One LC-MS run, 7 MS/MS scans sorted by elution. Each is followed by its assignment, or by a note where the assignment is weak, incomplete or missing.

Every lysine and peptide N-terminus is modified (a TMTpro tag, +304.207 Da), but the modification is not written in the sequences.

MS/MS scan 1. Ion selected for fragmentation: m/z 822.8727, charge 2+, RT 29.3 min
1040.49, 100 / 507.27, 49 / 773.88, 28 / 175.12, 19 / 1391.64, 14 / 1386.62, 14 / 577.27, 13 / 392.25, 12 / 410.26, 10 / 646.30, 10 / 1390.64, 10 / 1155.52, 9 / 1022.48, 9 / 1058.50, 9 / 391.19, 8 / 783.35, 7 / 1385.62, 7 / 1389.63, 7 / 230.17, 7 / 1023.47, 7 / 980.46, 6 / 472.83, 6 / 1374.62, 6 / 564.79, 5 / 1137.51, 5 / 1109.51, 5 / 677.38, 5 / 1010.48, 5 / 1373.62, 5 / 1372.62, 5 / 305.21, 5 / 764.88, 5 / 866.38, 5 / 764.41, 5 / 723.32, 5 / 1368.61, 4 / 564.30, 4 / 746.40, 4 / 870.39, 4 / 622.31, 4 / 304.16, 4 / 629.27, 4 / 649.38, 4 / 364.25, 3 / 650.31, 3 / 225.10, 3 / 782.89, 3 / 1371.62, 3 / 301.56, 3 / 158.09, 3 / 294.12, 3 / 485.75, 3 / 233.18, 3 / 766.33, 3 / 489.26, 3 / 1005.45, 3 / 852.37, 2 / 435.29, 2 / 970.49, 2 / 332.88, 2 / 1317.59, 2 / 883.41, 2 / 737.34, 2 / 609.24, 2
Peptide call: S(+79.97)N(+0.98)GLSHSWSER (0.60)
Neutral mass: 1643.731 Da
Labelled peaks: y1-NH3+ = 158.09; y1+ = 175.12; internal SH = 225.10; y2+ = 304.16; whole tag = 305.21; y3+ = 391.19; b7-H3PO4++ = 485.75; b2-H3PO4+ = 489.26; y4+ = 577.27; b9-H3PO4++ = 622.31; y5-H2O+ = 646.30; b5-H3PO4+ = 746.40; parent-H3PO4++ = 773.88; y6-H2O+ = 783.35; y7-H2O+ = 870.39; b7-H3PO4+ = 970.49; y9-H2O+ = 1040.49; y9+ = 1058.50; y10-H2O+ = 1155.52

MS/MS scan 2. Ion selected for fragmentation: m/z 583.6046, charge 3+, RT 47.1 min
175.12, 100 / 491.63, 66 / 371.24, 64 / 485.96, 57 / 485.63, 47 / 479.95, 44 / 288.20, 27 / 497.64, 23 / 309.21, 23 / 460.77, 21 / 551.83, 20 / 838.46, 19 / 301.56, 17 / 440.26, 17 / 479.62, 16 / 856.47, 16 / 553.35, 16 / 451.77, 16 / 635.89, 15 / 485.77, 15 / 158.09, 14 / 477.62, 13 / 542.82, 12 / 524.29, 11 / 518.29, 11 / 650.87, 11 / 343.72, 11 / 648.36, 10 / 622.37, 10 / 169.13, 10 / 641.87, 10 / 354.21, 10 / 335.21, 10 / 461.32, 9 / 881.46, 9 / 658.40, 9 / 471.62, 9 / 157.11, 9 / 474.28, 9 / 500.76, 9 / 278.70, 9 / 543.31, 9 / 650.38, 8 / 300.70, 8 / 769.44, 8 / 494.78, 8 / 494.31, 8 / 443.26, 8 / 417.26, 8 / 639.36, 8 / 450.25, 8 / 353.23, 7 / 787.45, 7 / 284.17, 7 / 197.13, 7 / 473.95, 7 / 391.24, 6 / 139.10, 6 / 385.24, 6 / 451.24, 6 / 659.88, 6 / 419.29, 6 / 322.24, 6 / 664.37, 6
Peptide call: RRS(+79.97)FS(+79.97)IS(+79.97)PVR (0.99)
Mods: phosphorylation on S3, phosphorylation on S5 and phosphorylation on S7 | Monoisotopic mass: 1747.7898 Da | Precursor error: +1.3 ppm | Explained intensity: 30% | Neutral mass: 1747.792 Da | Stretches of unproven order: S3-S7, P8-V9
Labelled peaks: y1-H2O+ = 157.11; y1-NH3+ = 158.09; y1+ = 175.12; b2-NH3++ = 300.70; b2++ = 309.21; b3-H3PO4++ = 343.72; y3-H2O+ = 353.23; y3-NH3+ = 354.21; y3+ = 371.24; b4-H3PO4++ = 417.26; y4-H3PO4+ = 440.26; b1+ = 461.32; b5-H3PO4++ = 500.76; y5-H3PO4+ = 553.35

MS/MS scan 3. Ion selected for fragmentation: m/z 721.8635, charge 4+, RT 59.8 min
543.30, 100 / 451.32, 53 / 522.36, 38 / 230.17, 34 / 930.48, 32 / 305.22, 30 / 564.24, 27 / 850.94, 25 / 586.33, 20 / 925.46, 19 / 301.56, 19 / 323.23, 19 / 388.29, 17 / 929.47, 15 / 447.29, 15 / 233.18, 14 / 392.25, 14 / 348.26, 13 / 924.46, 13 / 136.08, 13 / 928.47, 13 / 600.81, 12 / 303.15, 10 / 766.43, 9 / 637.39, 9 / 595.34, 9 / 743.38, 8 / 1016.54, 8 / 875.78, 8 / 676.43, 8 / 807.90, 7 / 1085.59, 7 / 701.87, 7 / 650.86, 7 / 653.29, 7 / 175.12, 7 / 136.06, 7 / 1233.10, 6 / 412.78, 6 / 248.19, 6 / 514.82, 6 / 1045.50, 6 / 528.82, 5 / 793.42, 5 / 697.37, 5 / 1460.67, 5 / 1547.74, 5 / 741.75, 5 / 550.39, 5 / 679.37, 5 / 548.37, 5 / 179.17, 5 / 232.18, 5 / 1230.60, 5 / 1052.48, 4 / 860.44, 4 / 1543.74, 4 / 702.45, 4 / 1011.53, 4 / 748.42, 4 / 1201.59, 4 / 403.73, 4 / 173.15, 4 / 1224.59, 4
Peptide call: SKS(+79.97)YDEGLDDYREDAK picked at isotope +1 (0.98)
Mods: phosphorylation on S3 | Monoisotopic mass: 2882.4157 Da | Explained intensity: 52% | Neutral mass: 2883.425 Da (M+1 peak) | Stretches of unproven order: S3-D5, G7-D9, Y11-R12
Labelled peaks: Y immonium = 136.08; whole tag = 305.22; b1+ = 392.25; b2++ = 412.78; b3-H3PO4++ = 447.29; y1+ = 451.32; y2+ = 522.36; b4-H3PO4++ = 528.82; y6++ = 543.30; internal DYRE = 564.24; b5-H3PO4++ = 586.33; y7++ = 600.81; y3+ = 637.39; b6-H3PO4++ = 650.86; b7-H3PO4++ = 679.37; y10++ = 743.38; y4-H2O+ = 748.42; y4+ = 766.43; b9-H3PO4++ = 793.42; y11++ = 807.90; b10-H3PO4++ = 850.94; y6+ = 1085.59

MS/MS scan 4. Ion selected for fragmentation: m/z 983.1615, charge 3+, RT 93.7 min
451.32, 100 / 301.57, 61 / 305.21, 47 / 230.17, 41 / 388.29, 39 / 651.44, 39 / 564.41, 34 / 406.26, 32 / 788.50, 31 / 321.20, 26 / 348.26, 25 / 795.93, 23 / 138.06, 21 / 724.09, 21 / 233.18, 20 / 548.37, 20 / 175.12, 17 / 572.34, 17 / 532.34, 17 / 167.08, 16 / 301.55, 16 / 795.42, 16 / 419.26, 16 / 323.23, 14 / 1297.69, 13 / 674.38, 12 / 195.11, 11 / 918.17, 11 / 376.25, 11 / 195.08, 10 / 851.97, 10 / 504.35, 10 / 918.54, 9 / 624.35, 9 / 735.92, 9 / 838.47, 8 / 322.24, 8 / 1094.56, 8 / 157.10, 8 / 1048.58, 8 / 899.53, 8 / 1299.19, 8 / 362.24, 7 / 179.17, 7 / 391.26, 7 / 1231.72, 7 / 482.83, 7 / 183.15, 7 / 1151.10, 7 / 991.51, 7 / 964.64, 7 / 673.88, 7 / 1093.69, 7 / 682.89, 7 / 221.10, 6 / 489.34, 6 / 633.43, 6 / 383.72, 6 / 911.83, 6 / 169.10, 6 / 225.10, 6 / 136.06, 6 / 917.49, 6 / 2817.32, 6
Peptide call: NLKES(+79.97)S(+79.97)DENLMEHSLK picked at isotope +1 (0.98)
Mods: phosphorylation on S5 and phosphorylation on S6 | Monoisotopic mass: 2945.4428 Da | Explained intensity: 33% | Neutral mass: 2946.463 Da (M+1 peak) | Stretches of unproven order: S5-L10, M11-E12
Labelled peaks: whole tag = 305.21; a1+ = 391.26; b1+ = 419.26; y1+ = 451.32; b3++ = 482.83; a2+ = 504.35; b2+ = 532.34; y2+ = 564.41; y3-H2O+ = 633.43; y3+ = 651.44; y4+ = 788.50; y5-H2O+ = 899.53; b3+ = 964.64; y6+ = 1048.58; b4+ = 1093.69

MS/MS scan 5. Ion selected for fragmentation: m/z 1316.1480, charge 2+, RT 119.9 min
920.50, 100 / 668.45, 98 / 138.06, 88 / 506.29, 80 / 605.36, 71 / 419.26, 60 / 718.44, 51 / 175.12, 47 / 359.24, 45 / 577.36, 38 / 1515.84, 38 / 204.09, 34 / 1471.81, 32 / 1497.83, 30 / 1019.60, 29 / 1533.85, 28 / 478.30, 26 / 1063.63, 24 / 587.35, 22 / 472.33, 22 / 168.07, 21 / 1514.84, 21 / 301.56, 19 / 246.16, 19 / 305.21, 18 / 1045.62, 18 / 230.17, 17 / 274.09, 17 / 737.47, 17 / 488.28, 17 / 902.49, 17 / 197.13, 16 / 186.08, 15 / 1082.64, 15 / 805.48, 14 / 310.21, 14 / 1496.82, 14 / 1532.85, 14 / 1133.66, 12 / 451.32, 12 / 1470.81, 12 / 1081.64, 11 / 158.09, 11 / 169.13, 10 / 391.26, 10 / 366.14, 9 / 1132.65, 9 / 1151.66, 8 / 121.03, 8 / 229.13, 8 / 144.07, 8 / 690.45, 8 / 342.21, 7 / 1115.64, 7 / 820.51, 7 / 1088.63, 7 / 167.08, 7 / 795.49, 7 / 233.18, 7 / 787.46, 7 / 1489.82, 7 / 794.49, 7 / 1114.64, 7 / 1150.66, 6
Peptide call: NSVLSDPGLDS(+79.97)PQTS(+79.97)PVILAR picked at isotope +1 (0.90) or NSVLS(+79.97)DPGLDSPQTS(+79.97)PVILAR picked at isotope +1 (0.05)
Same sequence; the site is what is uncertain.
Mods: phosphorylation on S11 and phosphorylation on S15 | Monoisotopic mass: 2629.2726 Da | Explained intensity: 59% | Neutral mass: 2630.281 Da (M+1 peak) | Stretches of unproven order: P7-S15, P16-V17
Labelled peaks, assuming the first: y1-NH3+ = 158.09; internal PV-CO = 169.13; y1+ = 175.12; internal PV = 197.13; y2-NH3+ = 229.13; y2+ = 246.16; whole tag = 305.21; internal PVI = 310.21; y3-NH3+ = 342.21; y3+ = 359.24; a1+ = 391.26; b1+ = 419.26; y4+ = 472.33; a2+ = 478.30; b2-H2O+ = 488.28; b2+ = 506.29; a3+ = 577.36; b3-H2O+ = 587.35; b3+ = 605.36; y6+ = 668.45; a4+ = 690.45; b4+ = 718.44; y7-H3PO4+ = 737.47; b5-H2O+ = 787.46; b5+ = 805.48; b6-H2O+ = 902.49; b6+ = 920.50; y10-H3PO4+ = 1063.63

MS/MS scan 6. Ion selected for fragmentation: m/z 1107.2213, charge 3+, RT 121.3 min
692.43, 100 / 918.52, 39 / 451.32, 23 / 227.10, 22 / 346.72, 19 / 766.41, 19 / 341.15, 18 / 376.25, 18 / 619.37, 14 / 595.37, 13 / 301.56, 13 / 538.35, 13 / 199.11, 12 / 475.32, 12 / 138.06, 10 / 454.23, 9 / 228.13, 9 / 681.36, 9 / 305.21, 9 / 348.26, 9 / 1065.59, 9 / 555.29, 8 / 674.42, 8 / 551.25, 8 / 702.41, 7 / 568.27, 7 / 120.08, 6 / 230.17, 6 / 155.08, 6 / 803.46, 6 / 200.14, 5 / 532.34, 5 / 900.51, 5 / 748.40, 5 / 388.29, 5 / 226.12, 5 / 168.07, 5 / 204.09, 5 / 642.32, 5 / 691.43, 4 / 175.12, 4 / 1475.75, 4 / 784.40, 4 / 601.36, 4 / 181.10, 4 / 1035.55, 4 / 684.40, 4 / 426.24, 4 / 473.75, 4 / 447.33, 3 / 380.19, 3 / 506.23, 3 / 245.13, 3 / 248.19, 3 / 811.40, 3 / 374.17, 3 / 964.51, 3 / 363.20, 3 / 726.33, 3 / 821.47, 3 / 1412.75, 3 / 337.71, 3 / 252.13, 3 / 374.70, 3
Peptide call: AVGSM(+15.99)PTAGSAGS(+79.97)VPEN(+0.98)LNLFPEPGSK (0.40) or AVGSM(+15.99)PTAGSAGS(+79.97)VPENLN(+0.98)LFPEPGSK (0.30) or AVGSM(+15.99)PTAGSAGS(+79.97)VPENLNLFPEPGSK picked at isotope +1 (0.10) or AVGSM(+15.99)PTAGS(+79.97)AGSVPENLNLFPEPGSK picked at isotope +1 (0.10)
Neutral mass: 3318.642 Da
Labelled peaks, assuming the first: F immonium = 120.08; internal PG = 155.08; internal PT-H2O = 181.10; internal PT = 199.11; internal LN-CO = 200.14; internal PE = 227.10; internal LN = 228.13; internal FP = 245.13; whole tag = 305.21; y4-H2O++ = 337.71; y4++ = 346.72; a1+ = 348.26; internal FPE = 374.17; b1+ = 376.25; a2+ = 447.33; y1+ = 451.32; b2+ = 475.32; b3+ = 532.34; y2+ = 538.35; y3+ = 595.37; b4-H2O+ = 601.36; b4+ = 619.37; y4-H2O+ = 674.42; y4+ = 692.43; b5-CH4SO+ = 702.41; b5-H2O+ = 748.40; b5+ = 766.41; y5-H2O+ = 803.46; y5+ = 821.47; y6-H2O+ = 900.51; y6+ = 918.52; b7+ = 964.51; b8+ = 1035.55; y7+ = 1065.59; b14-H3PO4+ = 1475.75

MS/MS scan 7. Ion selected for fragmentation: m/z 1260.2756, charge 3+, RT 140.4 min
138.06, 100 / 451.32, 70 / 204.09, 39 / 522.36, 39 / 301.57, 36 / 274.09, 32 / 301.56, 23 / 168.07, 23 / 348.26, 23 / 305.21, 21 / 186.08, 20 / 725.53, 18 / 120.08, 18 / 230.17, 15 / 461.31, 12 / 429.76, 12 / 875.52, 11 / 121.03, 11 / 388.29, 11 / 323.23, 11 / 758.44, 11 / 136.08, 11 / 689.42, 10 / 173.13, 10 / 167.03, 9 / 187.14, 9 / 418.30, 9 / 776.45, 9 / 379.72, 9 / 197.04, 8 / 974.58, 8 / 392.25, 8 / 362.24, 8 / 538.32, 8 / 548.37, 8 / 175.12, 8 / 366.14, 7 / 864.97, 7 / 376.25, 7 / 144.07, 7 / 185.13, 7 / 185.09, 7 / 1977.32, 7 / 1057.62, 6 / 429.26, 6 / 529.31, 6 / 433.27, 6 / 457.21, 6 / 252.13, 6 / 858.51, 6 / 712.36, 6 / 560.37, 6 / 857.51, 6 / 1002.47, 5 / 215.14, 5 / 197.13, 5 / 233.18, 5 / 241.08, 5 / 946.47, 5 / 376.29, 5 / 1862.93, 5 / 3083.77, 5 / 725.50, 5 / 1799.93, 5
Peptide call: GVVESVVTIEDDFITVVQTTTDEGESGSHS(+79.97)VR picked at isotope +2 (0.30) or GVVESVVTIEDDFITVVQTTTDEGESGS(+79.97)HSVR picked at isotope +2 (0.20) or GVVESVVTIEDDFITVVQTTTDEGES(+79.97)GSHSVR picked at isotope +2 (0.15) or GVVESVVT(+79.97)IEDDFITVVQTTTDEGESGSHSVR picked at isotope +2 (0.15)
Same sequence; the site is what is uncertain.
Neutral mass: 3777.805 Da (M+2 peak)
Labelled peaks, assuming the first: F immonium = 120.08; y1+ = 175.12; whole tag = 305.21; b1+ = 362.24; b2+ = 461.31; b3+ = 560.37; b4+ = 689.42; b5-H2O+ = 758.44; b5+ = 776.45; b6-H2O+ = 857.51; b6-H2O+ isotope = 858.51; b6+ = 875.52; b7+ = 974.58; b8-H2O+ = 1057.62

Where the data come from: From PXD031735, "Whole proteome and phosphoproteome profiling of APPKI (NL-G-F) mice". The sample was sourced from Mus musculus. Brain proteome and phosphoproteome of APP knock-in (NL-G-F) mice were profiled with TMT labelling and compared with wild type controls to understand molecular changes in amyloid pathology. Conditions of this sample: material: brain. Proteins were digested with trypsin. Data were collected with HCD fragmentation on Q Exactive HF.